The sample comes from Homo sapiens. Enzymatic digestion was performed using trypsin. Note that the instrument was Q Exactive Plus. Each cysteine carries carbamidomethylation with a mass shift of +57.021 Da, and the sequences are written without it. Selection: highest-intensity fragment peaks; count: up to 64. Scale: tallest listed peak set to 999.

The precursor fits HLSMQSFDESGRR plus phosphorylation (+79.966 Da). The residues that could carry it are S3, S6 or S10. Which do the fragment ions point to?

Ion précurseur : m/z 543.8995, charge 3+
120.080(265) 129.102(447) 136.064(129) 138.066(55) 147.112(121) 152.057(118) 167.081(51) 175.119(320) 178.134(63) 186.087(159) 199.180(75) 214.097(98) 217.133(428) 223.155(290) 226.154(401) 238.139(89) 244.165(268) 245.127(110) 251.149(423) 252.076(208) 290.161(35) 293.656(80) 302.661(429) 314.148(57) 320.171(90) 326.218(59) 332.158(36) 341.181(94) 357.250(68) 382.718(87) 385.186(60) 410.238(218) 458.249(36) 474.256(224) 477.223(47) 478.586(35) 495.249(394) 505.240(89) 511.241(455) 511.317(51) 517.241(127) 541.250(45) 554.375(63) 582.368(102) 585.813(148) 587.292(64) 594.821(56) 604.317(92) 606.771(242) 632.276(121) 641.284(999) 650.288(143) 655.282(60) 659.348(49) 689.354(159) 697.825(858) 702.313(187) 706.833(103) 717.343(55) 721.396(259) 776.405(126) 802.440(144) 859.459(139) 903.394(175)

With the modification at S3, the peptide reads HLS[Phospho]MQSFDESGRR. When tested against y8 2+ at 477.223, y9 2+ at 541.250 and y10 2+ at 606.771, the placement at S3 holds and the placement at S6 does not. Compatible with y5 2+ at 302.661, y5 at 604.317 and y10 2+ at 606.771: S3. Not compatible: S10.

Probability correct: 0.99
Peak assignments:
120.080 immonium F
175.119 y1
223.155 a2
238.139 y4 2+
251.149 b2
293.656 y5-H2O 2+
302.661 y5 2+
320.171 b3-H3PO4
458.249 y4-NH3
477.223 y8 2+
511.241 precursor-H3PO4 3+
541.250 y9 2+
587.292 y5-NH3
604.317 y5
606.771 y10 2+
641.284 y11-H3PO4 2+
697.825 y12-H3PO4 2+
702.313 y6-NH3